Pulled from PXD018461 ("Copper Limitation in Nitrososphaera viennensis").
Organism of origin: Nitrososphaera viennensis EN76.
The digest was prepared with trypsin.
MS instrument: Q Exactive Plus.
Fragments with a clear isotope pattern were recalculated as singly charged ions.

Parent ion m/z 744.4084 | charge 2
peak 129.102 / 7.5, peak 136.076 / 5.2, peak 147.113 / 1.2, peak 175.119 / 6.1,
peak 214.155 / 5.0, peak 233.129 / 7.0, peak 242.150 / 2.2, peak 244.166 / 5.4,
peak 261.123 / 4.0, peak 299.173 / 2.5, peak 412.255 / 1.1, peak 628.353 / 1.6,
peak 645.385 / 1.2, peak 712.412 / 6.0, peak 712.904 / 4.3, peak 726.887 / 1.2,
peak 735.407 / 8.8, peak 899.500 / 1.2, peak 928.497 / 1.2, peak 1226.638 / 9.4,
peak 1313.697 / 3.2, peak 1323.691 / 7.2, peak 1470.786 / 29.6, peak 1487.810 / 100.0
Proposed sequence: QLGLC(cam)SAIAATARR
Confidence in the match: probable, 90%
Modified residues: carbamidomethylation on C5
Molecular formula: C61H110N22O19S
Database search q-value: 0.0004
Protein: 50S ribosomal protein L4p (rpl4p, A0A060HNB3)
Location: 120-133
Species: Nitrososphaera viennensis
Neutral mass: 1486.802 Da
Order taken from the database: Q1-L2, C5-I8, A9-R13
Ions assigned: y1 175.119 | a2 214.155 | b2 242.150 | b3 299.173 | b4 412.255 | y6-NH3 628.353 | y6 645.385 | prec-H2O(2+) 735.407 | y9-NH3 899.500 | b13 1313.697 | prec 1487.810